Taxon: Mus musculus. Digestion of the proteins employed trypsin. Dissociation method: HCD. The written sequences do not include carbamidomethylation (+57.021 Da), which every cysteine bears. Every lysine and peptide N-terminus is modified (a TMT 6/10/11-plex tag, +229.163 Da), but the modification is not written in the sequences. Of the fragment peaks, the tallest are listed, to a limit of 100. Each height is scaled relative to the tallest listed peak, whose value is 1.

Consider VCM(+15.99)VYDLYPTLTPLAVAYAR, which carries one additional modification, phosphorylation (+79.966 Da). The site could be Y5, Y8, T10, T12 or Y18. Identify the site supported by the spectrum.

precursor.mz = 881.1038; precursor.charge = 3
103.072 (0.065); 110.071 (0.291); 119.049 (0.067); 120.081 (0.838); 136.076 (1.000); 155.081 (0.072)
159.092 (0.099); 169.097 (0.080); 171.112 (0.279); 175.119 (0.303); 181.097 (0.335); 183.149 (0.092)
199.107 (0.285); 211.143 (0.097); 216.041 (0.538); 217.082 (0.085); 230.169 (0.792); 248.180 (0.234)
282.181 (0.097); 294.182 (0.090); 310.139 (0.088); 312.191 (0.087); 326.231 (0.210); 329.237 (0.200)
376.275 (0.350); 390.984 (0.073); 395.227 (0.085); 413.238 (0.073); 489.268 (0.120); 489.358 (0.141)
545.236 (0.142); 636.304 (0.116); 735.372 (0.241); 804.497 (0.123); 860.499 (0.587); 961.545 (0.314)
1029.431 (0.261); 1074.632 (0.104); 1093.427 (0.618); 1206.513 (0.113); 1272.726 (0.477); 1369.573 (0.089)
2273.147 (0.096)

The modification sits at Y5, so the peptide is VCM(+15.99)VY(+79.97)DLYPTLTPLAVAYAR. The site that agrees with b6+ at 1093.427 and b7+ at 1206.513 is Y5 and not Y8. What is seen for b6+ at 1093.427, b7+ at 1206.513 and y12+ at 1272.726 fits Y5 and does not fit T10. Evidence: y9+ at 961.545, b6+ at 1093.427 and y12+ at 1272.726. Fits Y5. Does not fit T12.

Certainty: confident, 99%
Peaks accounted for:
136.076: Imm-Y
171.112: int. AV
175.119: y1+
181.097: int. PT-H2O
183.149: int. PL-CO
199.107: int. PT
211.143: int. PL
216.041: Imm-Y(ph)
230.169: tag ion
282.181: int. PLA
294.182: int. PTL-H2O
312.191: int. PTL
329.237: b1+
413.238: int. PTLT
489.268: b2+
636.304: b3+
735.372: b4+
860.499: y8+
961.545: y9+
1029.431: b6-CH4SO+
1074.632: y10+
1093.427: b6+
1206.513: b7+
1272.726: y12+
1369.573: b8+